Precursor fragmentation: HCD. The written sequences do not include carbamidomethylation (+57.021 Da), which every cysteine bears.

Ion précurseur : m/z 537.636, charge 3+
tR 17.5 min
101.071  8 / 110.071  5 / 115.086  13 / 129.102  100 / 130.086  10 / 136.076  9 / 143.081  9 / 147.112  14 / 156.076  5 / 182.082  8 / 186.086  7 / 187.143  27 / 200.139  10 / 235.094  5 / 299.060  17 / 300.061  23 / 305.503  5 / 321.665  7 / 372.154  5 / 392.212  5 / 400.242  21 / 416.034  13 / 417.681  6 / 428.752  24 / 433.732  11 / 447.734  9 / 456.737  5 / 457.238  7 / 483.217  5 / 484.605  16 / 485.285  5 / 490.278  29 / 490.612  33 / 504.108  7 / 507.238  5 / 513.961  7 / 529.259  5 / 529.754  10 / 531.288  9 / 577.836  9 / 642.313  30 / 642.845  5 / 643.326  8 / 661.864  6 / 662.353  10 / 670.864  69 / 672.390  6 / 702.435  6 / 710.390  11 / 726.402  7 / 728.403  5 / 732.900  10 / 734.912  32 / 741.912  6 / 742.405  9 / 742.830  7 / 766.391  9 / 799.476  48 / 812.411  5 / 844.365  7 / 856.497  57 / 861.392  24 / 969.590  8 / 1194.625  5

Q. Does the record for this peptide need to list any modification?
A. None to report.

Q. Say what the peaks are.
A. 101.071 -> immonium Q | 115.086 -> a2 | 129.102 -> y1-H2O | 130.086 -> y1-NH3 | 143.081 -> b2 | 147.112 -> y1 | 186.086 -> internal GQ | 200.139 -> internal AK | 321.665 -> b7++ | 400.242 -> y7++ | 428.752 -> y8++ | 457.238 -> b5 | 485.285 -> internal ERAK | 490.278 -> y14+++ | 490.612 -> y14+++ iso1 | 513.961 -> y15+++ | 577.836 -> y11++ | 642.313 -> b7 | 661.864 -> y13-H2O++ | 662.353 -> y13-NH3++ | 670.864 -> y13++ | 726.402 -> y14-NH3++ | 732.900 -> b15++ | 734.912 -> y14++ | 799.476 -> y7 | 856.497 -> y8 | 969.590 -> y9

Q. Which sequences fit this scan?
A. AAKGEGQLGPAERAKK [high]